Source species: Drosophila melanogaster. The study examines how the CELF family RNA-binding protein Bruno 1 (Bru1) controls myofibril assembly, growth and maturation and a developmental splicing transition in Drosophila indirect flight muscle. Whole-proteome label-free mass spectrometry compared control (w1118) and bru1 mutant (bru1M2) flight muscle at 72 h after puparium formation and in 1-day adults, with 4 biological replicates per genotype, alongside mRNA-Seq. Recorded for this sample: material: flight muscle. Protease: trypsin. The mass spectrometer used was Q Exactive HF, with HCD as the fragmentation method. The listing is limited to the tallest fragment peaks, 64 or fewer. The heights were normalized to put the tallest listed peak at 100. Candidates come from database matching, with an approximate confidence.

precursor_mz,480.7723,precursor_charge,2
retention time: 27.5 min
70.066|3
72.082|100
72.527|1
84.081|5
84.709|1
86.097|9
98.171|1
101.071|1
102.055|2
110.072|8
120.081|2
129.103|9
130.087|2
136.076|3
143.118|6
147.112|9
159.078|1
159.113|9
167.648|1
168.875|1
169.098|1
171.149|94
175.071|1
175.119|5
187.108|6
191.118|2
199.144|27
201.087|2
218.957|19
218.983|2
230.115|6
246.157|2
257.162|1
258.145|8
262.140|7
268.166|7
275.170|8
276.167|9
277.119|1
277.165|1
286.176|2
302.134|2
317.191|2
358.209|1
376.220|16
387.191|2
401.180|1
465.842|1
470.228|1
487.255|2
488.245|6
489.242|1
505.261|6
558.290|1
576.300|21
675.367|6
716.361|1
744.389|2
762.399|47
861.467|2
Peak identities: 72.08 [Imm-V], 171.15 [a2], 762.40 [y7], 199.14 [b2], 576.30 [y5], 376.22 [y3], 147.11 [y1], 129.10 [y1-18], 159.11 [int VS-28], 258.15 [y2-17], 275.17 [y2], 268.17 [b3-18], 187.11 [int VS], 230.12 [int TQ], 505.26 [y4], 675.37 [y6], 84.08 [Imm-K-17], 130.09 [y1-17], 201.09 [int AE], 302.13 [int AET], 861.47 [y8], 744.39 [y7-18], 487.26 [y4-18], 286.18 [b3], 102.06 [Imm-E], 558.29 [y5-18], 257.16 [y2-18], 358.21 [y3-18], 169.10 [int VS-18], 101.07 [Imm-Q]
Proposed sequence: VVSVAETQK
Confidence: 99%
PTMs: none; Chemical formula: C41H73N11O15; Calculated mass: 959.5288 Da; Precursor error: +1.3 ppm; Intensity explained: 80%; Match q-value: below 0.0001; Neutral mass: 959.530 Da; Residues the ladder does not order: none